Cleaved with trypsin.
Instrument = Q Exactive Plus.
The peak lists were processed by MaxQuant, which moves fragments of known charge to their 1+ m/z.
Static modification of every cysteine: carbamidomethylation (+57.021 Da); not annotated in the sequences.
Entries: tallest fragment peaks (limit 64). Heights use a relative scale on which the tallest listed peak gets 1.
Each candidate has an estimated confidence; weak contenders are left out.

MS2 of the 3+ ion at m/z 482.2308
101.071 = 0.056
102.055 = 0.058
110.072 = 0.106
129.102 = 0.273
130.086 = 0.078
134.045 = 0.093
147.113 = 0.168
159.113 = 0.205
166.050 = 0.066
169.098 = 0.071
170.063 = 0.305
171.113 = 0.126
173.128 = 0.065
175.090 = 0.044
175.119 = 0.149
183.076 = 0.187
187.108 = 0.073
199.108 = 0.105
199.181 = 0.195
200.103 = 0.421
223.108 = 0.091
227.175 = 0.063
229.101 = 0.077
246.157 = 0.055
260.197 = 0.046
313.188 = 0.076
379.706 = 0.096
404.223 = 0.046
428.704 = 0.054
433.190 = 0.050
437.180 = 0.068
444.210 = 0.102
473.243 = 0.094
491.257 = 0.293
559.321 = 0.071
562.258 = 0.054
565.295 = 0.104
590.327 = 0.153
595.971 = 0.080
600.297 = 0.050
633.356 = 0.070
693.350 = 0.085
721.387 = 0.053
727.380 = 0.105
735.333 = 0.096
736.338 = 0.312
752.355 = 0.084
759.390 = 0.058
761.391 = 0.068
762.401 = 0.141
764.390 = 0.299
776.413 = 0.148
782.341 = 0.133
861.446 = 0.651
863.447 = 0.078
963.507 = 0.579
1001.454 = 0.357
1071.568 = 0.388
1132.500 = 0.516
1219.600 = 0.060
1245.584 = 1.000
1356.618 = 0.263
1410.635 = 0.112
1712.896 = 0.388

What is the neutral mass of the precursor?
That works out to 1443.671 Da: (m/z − 1.00728) × 3.

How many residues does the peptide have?
Peptide length = 13 residues.

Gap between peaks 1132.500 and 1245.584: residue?
Observed 113.084, residue mass 113.084, matched to leucine or isoleucine (L/I).

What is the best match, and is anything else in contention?
AQLMNCHVSAGTR
Reliability: firm, 99%
Close rivals: nothing close

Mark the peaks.
* 1245.584 = y11
* 1132.500 = y10
* 200.103 = b2
* 1001.454 = y9
* 491.257 = y5
* 1356.618 = y12-NH3
* 183.076 = b2-NH3
* 590.327 = y6
* 175.119 = y1
* 110.072 = H immonium
* 727.380 = y7
* 444.210 = y8²⁺
* 473.243 = y5-H2O
* 313.188 = b3
* 101.071 = Q immonium
* 404.223 = y4

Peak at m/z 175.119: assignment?
For m/z 175.119, the assignment is y1: the last residue (R), charge 1+.

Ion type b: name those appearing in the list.
b2 and b3.

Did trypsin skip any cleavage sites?
It has none.